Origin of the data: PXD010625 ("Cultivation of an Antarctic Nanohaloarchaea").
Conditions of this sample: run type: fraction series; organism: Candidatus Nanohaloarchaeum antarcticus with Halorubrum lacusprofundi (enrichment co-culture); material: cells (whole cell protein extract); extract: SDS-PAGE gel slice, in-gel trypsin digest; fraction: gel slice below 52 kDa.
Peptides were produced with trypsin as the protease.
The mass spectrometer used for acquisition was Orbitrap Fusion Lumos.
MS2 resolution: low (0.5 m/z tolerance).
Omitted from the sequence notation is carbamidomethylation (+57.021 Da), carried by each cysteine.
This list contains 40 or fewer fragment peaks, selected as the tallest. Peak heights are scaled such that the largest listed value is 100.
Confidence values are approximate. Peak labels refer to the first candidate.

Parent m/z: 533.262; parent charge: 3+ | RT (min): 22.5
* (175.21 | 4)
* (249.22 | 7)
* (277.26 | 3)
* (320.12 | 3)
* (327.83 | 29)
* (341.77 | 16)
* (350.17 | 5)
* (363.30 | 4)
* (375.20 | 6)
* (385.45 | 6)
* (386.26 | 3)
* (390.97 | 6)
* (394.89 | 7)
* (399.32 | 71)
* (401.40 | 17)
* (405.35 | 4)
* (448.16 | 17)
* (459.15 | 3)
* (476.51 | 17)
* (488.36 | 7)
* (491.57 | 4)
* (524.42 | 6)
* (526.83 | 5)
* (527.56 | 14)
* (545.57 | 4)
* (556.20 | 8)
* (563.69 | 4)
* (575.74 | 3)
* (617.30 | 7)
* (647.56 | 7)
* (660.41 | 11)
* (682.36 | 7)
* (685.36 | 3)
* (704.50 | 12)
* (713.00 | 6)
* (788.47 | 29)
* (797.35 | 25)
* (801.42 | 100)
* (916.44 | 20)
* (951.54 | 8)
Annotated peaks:
175.21	y1 +R
375.20	y3 +AE
488.36	y4 +I
617.30	y5 +E
704.50	y6 +S
801.42	y7 +P
401.40	y7++
916.44	y8 +D
575.74	y10++ +PH
320.12	b2 +RY
448.16	b3 +Q
682.36	b5 +PH
341.77	b5++
797.35	b6 +D
399.32	b6++
327.83	b8+++ +PS
556.20	b9++ +E
Peptide call: RYQPHDPSEIAER (99%)
Formula: C68H104N22O23; Calculated monoisotopic mass: 1596.7645 Da; Share of listed intensity explained: 68%; Cleavages seen: 9 of 12; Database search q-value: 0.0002